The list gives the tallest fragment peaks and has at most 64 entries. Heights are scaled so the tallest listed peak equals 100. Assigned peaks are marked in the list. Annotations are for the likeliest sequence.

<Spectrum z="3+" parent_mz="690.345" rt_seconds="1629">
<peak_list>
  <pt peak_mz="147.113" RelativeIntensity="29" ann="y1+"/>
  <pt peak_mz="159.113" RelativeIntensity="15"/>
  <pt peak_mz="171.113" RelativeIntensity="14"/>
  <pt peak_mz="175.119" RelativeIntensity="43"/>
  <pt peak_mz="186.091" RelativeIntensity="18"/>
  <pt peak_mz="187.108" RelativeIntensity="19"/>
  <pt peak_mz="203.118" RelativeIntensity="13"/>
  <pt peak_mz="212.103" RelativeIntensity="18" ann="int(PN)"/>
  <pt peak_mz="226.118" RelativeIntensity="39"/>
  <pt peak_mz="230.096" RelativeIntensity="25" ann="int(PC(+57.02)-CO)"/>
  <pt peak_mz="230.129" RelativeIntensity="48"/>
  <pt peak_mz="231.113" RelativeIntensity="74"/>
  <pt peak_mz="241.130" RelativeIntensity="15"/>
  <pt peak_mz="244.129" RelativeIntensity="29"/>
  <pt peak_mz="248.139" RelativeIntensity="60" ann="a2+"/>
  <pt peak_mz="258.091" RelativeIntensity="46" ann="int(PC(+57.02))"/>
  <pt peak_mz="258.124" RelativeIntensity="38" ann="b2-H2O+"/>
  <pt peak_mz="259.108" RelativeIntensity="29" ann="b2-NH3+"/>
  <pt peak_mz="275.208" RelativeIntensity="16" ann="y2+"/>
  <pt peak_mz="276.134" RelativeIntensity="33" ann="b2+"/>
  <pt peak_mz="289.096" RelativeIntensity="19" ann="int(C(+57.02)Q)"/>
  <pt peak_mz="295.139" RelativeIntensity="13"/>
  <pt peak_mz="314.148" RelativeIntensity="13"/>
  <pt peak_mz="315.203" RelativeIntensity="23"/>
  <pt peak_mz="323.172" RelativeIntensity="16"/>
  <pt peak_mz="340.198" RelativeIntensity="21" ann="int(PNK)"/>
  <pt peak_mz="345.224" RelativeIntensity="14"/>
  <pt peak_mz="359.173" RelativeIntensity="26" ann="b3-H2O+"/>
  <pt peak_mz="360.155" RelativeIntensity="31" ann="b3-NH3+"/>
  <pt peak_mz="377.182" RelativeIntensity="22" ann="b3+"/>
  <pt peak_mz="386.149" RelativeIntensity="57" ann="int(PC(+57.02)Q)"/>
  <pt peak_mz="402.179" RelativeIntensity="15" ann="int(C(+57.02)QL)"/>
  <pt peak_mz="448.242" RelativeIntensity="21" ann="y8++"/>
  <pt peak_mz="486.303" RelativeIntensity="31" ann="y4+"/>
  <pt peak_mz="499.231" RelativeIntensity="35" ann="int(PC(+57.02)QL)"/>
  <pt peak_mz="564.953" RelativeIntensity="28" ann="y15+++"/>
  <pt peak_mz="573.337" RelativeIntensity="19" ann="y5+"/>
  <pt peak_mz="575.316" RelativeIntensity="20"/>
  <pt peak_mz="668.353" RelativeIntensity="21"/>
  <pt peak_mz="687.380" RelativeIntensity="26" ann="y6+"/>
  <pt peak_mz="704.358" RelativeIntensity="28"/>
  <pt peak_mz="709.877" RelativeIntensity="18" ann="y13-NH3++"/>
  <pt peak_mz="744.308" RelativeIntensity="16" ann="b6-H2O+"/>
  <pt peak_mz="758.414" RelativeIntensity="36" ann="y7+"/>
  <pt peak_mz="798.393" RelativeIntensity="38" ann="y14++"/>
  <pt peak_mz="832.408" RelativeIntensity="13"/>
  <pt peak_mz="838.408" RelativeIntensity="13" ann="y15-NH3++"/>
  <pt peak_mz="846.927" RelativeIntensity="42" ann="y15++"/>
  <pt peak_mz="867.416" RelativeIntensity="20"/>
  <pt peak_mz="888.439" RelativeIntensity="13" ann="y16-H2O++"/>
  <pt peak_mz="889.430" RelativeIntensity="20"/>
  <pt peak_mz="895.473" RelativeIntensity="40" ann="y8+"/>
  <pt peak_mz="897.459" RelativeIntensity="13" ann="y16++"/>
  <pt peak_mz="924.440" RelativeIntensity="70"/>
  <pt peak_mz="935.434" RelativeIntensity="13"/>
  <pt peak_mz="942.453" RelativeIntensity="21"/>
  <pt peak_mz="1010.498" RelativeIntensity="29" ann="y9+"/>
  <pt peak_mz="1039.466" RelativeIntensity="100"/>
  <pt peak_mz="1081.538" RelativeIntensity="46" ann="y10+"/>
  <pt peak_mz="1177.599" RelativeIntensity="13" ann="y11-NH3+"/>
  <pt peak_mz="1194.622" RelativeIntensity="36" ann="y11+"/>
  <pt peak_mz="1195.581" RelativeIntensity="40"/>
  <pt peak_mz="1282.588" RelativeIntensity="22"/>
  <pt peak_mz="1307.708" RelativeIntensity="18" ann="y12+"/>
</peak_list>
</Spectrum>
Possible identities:
#1 QFTPC(+57.02)QLLADHANSPNKK, probability 99%
Molecular formula: C89H141N27O28S; Cleavages seen: 14 of 17; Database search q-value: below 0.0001; Protein: Trifunctional enzyme subunit alpha, mitochondrial (HADHA, P40939); Protein positions: 743-760; Protein's organism: Homo sapiens; Observed mass: 2068.013 Da; Order taken from the database: Q1-F2, C5-Q6, P15-N16
Looks chimeric with: VSGVDGYETEGIR (2+, m/z 691.33): 175.119 (y1+) | 187.108 (b2+) | 244.129 (b3+) | 345.224 (y3+) | 575.316 (y5+) | 704.358 (y6+) | 867.416 (y7+) | 924.440 (y8+) | 1039.466 (y9+) | 1282.588 (y12+)

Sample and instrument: The sample originates from Homo sapiens. Sample conditions: strain: HBLAK; material: cultured cells; genotype: empty vector control; health: benign urothelial; medium: CnT-Prime epithelial culture medium. The protease used was trypsin. Which instrument and fragmentation? Q Exactive and HCD.